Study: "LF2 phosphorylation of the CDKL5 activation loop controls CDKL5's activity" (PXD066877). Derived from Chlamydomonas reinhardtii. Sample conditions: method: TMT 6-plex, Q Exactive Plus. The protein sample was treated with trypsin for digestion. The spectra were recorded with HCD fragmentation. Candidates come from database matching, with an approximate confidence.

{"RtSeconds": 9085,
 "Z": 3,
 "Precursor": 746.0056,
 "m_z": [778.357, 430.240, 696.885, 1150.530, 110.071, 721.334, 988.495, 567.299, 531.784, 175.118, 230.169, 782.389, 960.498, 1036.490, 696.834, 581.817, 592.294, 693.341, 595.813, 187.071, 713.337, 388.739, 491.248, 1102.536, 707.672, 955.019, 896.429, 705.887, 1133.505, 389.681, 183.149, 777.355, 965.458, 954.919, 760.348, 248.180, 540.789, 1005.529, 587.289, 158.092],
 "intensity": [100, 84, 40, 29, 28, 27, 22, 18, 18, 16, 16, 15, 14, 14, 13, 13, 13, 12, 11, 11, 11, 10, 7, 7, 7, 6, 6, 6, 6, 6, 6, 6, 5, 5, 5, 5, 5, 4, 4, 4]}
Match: [+229.1629]-TC[+57.0215]TEGPINAS[+79.9663]NSQHPASR
Confidence: 0.99
PTMs: a TMT 6/10/11-plex tag on the N-terminus, carbamidomethylation on C2 and phosphorylation on S10
Molecular formula: C84[13C]4H144N28[15N]O35PS
Mass error: +0.3 ppm
Explained intensity: 71%
Neutral mass: 2234.995 Da
Peak annotations: y1 +R at 175.118, y4 +PAS at 430.240, y5 +H at 567.299, y7 +SQ at 782.389, y8 +N at 896.429, b2 +[+229.1629]-TC[+57.0215] at 491.248, b3 +T at 592.294, b4 +E at 721.334, b5 +G at 778.357, b7 +PI at 988.495, b8 +N at 1102.536, y1-NH3 at 158.092, y9-H3PO4 at 965.458, y10-H3PO4 at 1036.490, y11-H3PO4 at 1150.530, b5-H2O at 760.348, a4 at 693.341, a7 at 960.498, int. EG at 187.071, immonium H at 110.071, tag ion at 230.169